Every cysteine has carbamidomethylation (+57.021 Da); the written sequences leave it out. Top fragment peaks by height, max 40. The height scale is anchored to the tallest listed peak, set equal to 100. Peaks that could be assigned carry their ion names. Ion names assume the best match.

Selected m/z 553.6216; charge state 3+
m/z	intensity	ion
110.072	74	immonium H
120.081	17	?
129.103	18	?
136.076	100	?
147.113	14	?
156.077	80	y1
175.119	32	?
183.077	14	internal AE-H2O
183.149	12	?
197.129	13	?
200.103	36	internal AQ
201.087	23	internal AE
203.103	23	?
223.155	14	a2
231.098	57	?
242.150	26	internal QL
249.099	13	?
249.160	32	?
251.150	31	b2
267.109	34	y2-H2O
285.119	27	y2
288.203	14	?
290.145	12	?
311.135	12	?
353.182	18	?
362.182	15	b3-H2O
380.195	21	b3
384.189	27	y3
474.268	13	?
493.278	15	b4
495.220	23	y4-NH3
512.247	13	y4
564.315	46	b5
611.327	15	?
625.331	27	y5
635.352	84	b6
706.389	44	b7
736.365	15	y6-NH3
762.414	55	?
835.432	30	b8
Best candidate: HLELAAAEAQLQVEH - high
Elemental formula: C72H115N21O24 | Theoretical neutral mass: 1657.8424 Da | Precursor error: +0.4 ppm | Cleavages seen: 12 of 14 | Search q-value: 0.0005 | Precursor neutral mass: 1657.843 Da | Peptide ends: one end was not made by the enzyme

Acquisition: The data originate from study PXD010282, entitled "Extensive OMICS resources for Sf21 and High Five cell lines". The study covers Spodoptera frugiperda and Trichoplusia ni. The sample: strain: Sf21; material: cells; extract: tryptic peptides, high pH reversed-phase prefractionated; method: MaxQuant Andromeda peak list, HCD FTMS. Digestion protease: trypsin. These are deconvoluted peaks, so an ion of higher charge, the precursor included, can appear at its 1+ m/z.